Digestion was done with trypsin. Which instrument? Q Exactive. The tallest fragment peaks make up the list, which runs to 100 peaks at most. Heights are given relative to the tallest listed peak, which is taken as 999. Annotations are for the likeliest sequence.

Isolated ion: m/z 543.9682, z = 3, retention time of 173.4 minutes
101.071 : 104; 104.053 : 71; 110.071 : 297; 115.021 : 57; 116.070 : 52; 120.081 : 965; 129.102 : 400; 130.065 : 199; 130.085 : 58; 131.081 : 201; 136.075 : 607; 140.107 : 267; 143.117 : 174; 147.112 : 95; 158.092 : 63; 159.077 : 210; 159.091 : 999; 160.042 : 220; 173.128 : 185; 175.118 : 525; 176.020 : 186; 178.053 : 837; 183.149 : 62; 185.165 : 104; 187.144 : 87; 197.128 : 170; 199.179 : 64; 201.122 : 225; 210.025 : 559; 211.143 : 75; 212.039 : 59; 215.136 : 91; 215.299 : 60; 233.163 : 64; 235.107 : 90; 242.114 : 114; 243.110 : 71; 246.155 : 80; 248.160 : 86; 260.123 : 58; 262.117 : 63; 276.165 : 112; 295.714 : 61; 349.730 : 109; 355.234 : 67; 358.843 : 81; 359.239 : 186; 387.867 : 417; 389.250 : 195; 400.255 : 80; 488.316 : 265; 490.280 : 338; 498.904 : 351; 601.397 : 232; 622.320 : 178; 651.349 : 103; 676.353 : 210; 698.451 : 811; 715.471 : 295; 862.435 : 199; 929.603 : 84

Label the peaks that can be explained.
y1 = 175.118, y2 = 276.165, y3 = 389.250, y4 = 488.316, y5 = 601.397, y6 = 698.451, y6++ = 349.730, b2 = 201.122, y1-NH3 = 158.092, a2 = 173.128, Q immonium = 101.071, F immonium = 120.081

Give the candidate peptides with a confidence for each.
LSGGIDFNQPLVITR - 0.99

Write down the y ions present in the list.
y1, y2, y3, y4, y5 and y6.